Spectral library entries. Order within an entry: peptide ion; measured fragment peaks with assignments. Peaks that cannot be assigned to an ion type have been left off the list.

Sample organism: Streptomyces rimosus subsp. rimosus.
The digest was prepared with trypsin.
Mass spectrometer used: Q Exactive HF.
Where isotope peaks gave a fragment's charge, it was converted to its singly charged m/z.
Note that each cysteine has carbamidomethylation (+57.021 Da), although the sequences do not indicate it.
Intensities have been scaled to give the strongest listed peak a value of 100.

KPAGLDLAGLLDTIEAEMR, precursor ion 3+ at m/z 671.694
143.118 6 internal-GL-CO
158.093 4 y1-NH3
171.113 5 internal-GL
175.120 17 y1
185.129 3 internal-LA
187.145 11 internal-TI-CO
197.129 4 internal-TI-H2O
201.088 5 internal-EA
201.124 7 internal-LD-CO
215.140 7 internal-TI
217.082 8 internal-DT
226.120 3 internal-PAG
229.119 10 internal-LD
242.151 3 internal-AGL
243.134 4 internal-IE
286.140 5 internal-GLD
289.134 6 y2-NH3
306.160 29 y2
312.156 10 internal-LDT-H2O
330.167 6 internal-LDT
339.203 5 b7-H2O^2+
342.203 5 internal-LDL
357.177 4 internal-AGLD
399.225 4 internal-GLDL
435.203 8 y3
454.231 11 internal-PAGLD
467.302 4 b5
506.241 43 y4
617.272 8 y5-H2O
635.283 100 y5
695.410 17 b7
748.366 41 y6
766.448 15 b8
823.469 91 b9
849.415 49 y7
908.561 13 a10
918.542 4 b10-H2O
936.554 86 b10
946.429 27 y8-H2O
964.443 94 y8
1049.640 12 b11
1059.514 12 y9-H2O
1077.528 31 y9
1164.667 9 b12
1247.691 12 b13-H2O
1265.705 4 b13
Reliability: very high, 99%

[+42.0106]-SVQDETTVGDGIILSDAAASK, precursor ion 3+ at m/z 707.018
147.113 35 y1
201.124 35 a2
211.109 57 b2-H2O
229.119 30 b2
234.146 16 y2
305.183 28 y3
343.162 27 internal-VQD
357.178 13 b3
447.259 18 y5
472.206 14 b4
562.292 17 y6
601.252 14 b5
649.319 95 y7
762.404 100 y8
875.490 87 y9
1217.635 15 y13
Reliability: very high, 99%

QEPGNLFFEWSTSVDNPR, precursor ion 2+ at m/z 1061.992
175.119 17 y1
212.103 11 internal-NP
230.114 12 a2
240.098 10 b2-H2O
258.109 10 b2
269.125 54 internal-PGN
272.172 22 y2
382.210 26 internal-PGNL
386.215 44 y3
509.199 11 b5-NH3
529.276 17 internal-PGNLF
622.284 38 b6-NH3
687.337 16 y6
788.385 23 y7
875.422 53 y8
1172.535 8 y10-H2O
1190.546 63 y10
1337.615 100 y11
1484.682 90 y12
1597.771 11 y13
1598.762 15 y13 13C
1711.825 11 y14
1865.885 98 y16
Reliability: very high, 99%

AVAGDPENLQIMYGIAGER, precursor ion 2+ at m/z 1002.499
227.103 9 internal-PE
242.150 7 b3
244.093 12 internal-EN
341.146 18 internal-PEN
343.164 2 internal-VAGD
361.183 11 y3
414.198 10 b5
432.221 18 y4
454.230 11 internal-PENL
545.309 3 y5
582.290 11 internal-PENLQ
602.328 26 y6
640.297 4 b7
695.370 7 internal-PENLQI
737.311 4 b8-NH3
754.337 5 b8
765.390 30 y7
850.400 4 b9-NH3
867.422 6 b9
896.431 61 y8
978.456 5 b10-NH3
995.480 3 b10
1009.515 50 y9
1120.551 11 y10-NH3
1137.576 63 y10
1250.660 28 y11
1364.704 29 y12
1475.732 4 y13-H2O
1493.740 11 y13
1573.776 11 y14-NH3
1590.800 100 y14
1705.831 5 y15
1762.843 5 y16
1833.894 4 y17
Reliability: very high, 99%